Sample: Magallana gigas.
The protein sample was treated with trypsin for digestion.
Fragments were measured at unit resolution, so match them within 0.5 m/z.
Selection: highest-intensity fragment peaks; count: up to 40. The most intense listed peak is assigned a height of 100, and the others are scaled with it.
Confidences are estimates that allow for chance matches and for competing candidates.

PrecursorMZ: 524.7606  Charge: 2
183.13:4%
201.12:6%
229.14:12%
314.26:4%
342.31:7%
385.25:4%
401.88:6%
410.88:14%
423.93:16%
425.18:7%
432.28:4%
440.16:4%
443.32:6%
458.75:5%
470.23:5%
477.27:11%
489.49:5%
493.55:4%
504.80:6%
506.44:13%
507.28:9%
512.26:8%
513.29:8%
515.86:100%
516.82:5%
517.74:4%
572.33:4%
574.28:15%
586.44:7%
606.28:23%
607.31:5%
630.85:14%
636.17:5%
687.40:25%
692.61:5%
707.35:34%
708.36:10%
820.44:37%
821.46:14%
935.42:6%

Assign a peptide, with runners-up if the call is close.
1) LDLTEDQSK, probability 0.99

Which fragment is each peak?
{"y4+": 477.27, "y5+ +E": 606.28, "y6+ +T": 707.35, "y7+ +L": 820.44, "y7++": 410.88, "y8+ +D": 935.42, "b2+ +LD": 229.14, "b3+ +L": 342.31, "b4+ +T": 443.32, "b5+ +E": 572.33, "b6+ +D": 687.40, "b4-H2O+": 425.18, "a2+": 201.12, "a3+": 314.26, "parent-H2O++": 515.86, "y5+ 13C": 607.31, "y6+ 13C": 708.36, "y7+ 13C": 821.46}